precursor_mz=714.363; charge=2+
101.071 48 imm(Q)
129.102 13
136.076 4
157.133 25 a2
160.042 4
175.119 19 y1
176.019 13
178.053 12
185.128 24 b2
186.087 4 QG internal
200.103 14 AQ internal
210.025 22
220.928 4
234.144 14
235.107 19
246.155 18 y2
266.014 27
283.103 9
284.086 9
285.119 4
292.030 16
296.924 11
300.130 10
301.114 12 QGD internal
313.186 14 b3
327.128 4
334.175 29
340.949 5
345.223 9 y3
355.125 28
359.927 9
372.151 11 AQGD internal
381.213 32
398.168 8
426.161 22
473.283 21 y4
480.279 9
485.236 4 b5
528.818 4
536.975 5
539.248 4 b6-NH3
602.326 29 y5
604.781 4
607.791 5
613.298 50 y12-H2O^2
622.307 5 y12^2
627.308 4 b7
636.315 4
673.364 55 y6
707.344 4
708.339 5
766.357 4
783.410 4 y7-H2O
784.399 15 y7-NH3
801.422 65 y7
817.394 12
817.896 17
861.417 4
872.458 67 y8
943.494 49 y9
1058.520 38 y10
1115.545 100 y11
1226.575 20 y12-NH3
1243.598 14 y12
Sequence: LAQGDAAQAEQVAR - secure, 99%
Calculated monoisotopic mass: 1426.7165 Da
Matched intensity: 64%
From protein: Uncharacterized protein (PA4699, Q9HV97)
Neutral mass: 1426.711 Da
Order not shown by the fragments: L1-A2

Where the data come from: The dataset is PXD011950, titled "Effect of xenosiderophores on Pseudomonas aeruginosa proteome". Sample: Pseudomonas aeruginosa PAO1. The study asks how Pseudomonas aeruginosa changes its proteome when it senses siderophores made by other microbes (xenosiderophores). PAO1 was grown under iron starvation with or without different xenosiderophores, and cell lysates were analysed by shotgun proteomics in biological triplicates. Recorded for this sample: strain: PAO1; material: cell lysate; medium: iron-starvation medium. Protease used: trypsin. MS used: Q Exactive.